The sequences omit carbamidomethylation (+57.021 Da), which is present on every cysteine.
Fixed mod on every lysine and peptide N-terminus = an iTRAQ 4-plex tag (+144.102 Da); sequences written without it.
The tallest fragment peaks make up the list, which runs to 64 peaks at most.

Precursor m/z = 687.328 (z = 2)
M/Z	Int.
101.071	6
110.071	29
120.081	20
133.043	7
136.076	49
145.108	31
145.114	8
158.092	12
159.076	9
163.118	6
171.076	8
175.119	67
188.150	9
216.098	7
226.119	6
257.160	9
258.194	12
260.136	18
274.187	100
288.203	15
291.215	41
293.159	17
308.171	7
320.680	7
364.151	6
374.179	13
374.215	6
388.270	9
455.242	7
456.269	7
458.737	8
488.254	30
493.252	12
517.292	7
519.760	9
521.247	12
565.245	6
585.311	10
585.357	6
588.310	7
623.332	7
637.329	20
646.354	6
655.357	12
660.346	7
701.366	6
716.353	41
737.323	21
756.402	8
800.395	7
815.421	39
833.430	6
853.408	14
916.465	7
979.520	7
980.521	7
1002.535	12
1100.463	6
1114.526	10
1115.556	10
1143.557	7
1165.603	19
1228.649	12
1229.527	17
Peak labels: imm. F 120.081 | cleaved tag 145.108 | y1-17 158.092 | y1 175.119 | y2-17 257.160 | b1 260.136 | y2 274.187 | internal-FTD 364.151 | b2 374.179 | a3 493.252 | b3 521.247 | y5 637.329 | b5 737.323 | y7 853.408 | b8 1100.463
Sequence: N[Deamidated]NFTDFTDVR 0.99
Elemental formula: C57[13C]3H88N15[15N]O21
Calculated mass: 1372.6381 Da
Explained intensity: 38%
Backbone bonds with an ion: 6 of 9
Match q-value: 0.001
Order taken from the database: T4-D5, F6-D8

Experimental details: Sample source (organism): Mus musculus. Sample details: material: sperm; itraq mix: Cmtm4 knockout and wild type. Peptides were generated by digestion with trypsin. Mass spectrometer used: Q Exactive.